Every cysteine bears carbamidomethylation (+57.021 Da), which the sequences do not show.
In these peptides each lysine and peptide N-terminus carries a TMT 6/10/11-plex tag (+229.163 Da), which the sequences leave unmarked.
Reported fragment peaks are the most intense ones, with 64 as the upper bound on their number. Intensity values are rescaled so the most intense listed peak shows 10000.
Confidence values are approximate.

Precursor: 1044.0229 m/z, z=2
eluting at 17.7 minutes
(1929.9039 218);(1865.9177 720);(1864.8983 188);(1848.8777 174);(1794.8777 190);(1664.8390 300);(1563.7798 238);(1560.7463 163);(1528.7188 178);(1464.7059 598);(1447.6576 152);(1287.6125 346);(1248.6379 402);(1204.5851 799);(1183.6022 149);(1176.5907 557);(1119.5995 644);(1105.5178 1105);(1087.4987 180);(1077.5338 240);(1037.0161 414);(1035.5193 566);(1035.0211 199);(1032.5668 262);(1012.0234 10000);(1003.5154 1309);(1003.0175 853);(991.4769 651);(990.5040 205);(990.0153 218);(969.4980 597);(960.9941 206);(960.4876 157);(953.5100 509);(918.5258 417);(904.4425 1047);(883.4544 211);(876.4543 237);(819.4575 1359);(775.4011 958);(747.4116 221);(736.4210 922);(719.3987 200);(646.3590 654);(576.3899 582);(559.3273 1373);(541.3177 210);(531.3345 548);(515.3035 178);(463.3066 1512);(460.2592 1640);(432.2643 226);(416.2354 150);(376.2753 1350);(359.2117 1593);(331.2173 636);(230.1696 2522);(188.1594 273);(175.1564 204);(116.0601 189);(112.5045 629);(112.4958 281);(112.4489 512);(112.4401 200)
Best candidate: ETVSEESNVM[+15.9949]CLSK (near certain)
Modifications: oxidation on M10
Calculated monoisotopic mass: 2086.0328 Da
Precursor error: -0.7 ppm
Bonds covered: 13 of 13
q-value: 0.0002
Precursor neutral mass: 2086.031 Da
Peak identities:
m/z 230.1696: tag ion
m/z 331.2173: a1
m/z 359.2117: b1
m/z 376.2753: y1
m/z 432.2643: a2
m/z 460.2592: b2
m/z 463.3066: y2
m/z 531.3345: a3
m/z 541.3177: b3-H2O
m/z 559.3273: b3
m/z 576.3899: y3
m/z 646.3590: b4
m/z 719.3987: y4-NH3
m/z 736.4210: y4
m/z 747.4116: a5
m/z 775.4011: b5
m/z 819.4575: y5-CH4SO
m/z 876.4543: a6
m/z 883.4544: y5
m/z 904.4425: b6
m/z 918.5258: y6-CH4SO
m/z 991.4769: b7
m/z 1012.0234: p-CH4SO²⁺
m/z 1032.5668: y7-CH4SO
m/z 1035.0211: p-H2O²⁺
m/z 1087.4987: b8-H2O
m/z 1105.5178: b8
m/z 1119.5995: y8-CH4SO
m/z 1176.5907: a9
m/z 1183.6022: y8
m/z 1204.5851: b9
m/z 1248.6379: y9-CH4SO
m/z 1447.6576: b11-CH4SO
m/z 1528.7188: y11
m/z 1560.7463: b12-CH4SO
m/z 1563.7798: y12-CH4SO
m/z 1664.8390: y13-CH4SO

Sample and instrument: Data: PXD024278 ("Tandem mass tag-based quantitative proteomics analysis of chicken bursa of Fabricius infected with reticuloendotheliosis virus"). Biological source: Gallus gallus. Proteins were digested with trypsin. The instrument in this experiment was Q Exactive Plus; ions were fragmented by HCD.